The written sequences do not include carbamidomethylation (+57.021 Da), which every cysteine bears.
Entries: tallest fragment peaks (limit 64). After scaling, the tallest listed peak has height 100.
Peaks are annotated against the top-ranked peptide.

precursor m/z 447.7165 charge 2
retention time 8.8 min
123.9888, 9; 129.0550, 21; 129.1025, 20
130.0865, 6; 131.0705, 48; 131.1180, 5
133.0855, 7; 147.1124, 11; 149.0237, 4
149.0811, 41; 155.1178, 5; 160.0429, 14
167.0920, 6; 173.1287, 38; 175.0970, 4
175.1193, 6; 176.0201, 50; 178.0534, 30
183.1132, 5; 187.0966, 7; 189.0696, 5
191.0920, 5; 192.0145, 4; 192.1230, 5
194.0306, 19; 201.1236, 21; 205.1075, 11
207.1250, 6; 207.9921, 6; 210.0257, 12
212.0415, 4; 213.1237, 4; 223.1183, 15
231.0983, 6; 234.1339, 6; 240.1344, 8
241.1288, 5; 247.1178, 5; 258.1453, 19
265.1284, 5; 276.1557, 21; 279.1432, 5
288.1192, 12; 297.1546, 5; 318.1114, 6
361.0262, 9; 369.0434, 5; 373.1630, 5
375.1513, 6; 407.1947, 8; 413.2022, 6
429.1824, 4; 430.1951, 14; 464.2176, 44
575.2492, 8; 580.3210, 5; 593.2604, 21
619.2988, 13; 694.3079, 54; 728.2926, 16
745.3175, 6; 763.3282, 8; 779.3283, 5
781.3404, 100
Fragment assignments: 129.1025 [y1-H2O] | 130.0865 [y1-NH3] | 147.1124 [y1] | 173.1287 [a2] | 183.1132 [b2-H2O] | 189.0696 [internal GM] | 201.1236 [b2] | 231.0983 [internal TE] | 258.1453 [y2-H2O] | 276.1557 [y2] | 288.1192 [internal TEG] | 318.1114 [internal EGM] | 375.1513 [internal STEG] | 407.1947 [y3] | 413.2022 [b4-H2O] | 464.2176 [y4] | 575.2492 [y5-H2O] | 593.2604 [y5] | 694.3079 [y6] | 763.3282 [y7-H2O] | 781.3404 [y7]
Best match: ISTEGMEK (prob. 0.99)
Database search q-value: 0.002
Protein: Telomerase-binding protein EST1A (Smg6, P61406)
Position in protein: 603-610
Protein's organism: Mus musculus
Precursor neutral mass: 893.418 Da

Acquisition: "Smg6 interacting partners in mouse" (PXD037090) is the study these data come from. The sample analysed here came from Mus musculus. Sample details: material: testis lysate; treatment: immunoprecipitation with anti-SMG6. Digestion protease: trypsin. Instrument and fragmentation method: LTQ Orbitrap Elite, HCD.